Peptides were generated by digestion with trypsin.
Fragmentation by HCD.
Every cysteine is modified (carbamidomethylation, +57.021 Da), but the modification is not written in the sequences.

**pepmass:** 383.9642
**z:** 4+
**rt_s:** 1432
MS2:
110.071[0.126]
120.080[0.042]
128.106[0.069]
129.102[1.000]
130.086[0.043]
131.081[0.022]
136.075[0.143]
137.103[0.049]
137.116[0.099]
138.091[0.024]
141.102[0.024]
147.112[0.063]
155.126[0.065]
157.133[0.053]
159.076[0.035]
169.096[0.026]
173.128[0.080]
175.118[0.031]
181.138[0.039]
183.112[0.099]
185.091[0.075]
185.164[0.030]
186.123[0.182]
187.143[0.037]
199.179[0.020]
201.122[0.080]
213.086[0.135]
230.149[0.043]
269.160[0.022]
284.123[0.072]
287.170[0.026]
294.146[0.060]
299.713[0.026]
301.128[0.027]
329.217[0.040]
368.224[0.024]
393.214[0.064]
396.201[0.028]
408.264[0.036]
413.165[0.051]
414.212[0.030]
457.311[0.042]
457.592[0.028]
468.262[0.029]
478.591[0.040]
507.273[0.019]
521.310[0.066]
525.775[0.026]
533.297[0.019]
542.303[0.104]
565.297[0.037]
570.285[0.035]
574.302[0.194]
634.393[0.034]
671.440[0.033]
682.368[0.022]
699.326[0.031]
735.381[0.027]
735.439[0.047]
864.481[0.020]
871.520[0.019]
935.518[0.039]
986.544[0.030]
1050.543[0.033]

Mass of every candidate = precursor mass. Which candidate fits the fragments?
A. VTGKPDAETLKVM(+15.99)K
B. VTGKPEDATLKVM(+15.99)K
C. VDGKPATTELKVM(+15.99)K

Selected: A, VTGKPDAETLKVM(+15.99)K. b and y ions matched in the spectrum: 15 for A, 12 for B and 7 for C.

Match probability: 0.99
Fragment assignments:
- 129.10: y1-18
- 130.09: y1-17
- 147.11: y1
- 173.13: a2
- 183.11: b2-18
- 201.12: b2
- 230.15: a3
- 269.16: internal TGK-18
- 284.12: internal PDA
- 287.17: internal TGK
- 294.15: y2
- 329.22: y3-64
- 368.22: y6(2+)
- 393.21: y3
- 413.17: internal PDAE
- 457.31: y4-64
- 468.26: y8(2+)
- 478.59: y13(3+)
- 521.31: y4
- 525.78: y9(2+)
- 542.30: y10-64(2+)
- 565.30: y10-18(2+)
- 574.30: y10(2+)
- 634.39: y5
- 671.44: y6-64
- 735.44: y6
- 864.48: y7
- 871.52: y8-64
- 935.52: y8
- 986.54: y9-64
- 1050.54: y9